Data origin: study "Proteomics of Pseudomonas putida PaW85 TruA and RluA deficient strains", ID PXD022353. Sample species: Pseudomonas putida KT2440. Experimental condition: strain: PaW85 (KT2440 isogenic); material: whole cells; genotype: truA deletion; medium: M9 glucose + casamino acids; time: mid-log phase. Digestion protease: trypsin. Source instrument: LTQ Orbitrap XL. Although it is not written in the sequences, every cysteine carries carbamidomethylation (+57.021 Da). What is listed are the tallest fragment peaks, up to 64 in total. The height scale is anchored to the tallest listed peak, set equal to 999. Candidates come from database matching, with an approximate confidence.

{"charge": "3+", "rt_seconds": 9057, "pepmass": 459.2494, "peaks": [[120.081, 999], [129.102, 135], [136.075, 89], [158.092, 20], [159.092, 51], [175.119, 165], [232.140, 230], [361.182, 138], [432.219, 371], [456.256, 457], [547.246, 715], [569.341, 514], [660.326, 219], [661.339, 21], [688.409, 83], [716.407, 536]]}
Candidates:
- ARIDIFLDAEGR (prob. 99%)
Chemical formula: C60H98N18O19; Calculated monoisotopic mass: 1374.7256 Da; Protein: Acetyl-coenzyme A carboxylase carboxyl transferase subunit beta (accD, Q88LD9); Protein positions: 63-74; Residues whose order the peaks leave open: A1-D4
Ion assignments:
* 175.119 = y1
* 232.140 = y2
* 361.182 = y3
* 432.219 = y4
* 547.246 = y5
* 660.326 = y6
* 456.256 = b4
* 569.341 = b5
* 716.407 = b6
* 158.092 = y1-NH3
* 688.409 = a6
* 120.081 = immonium F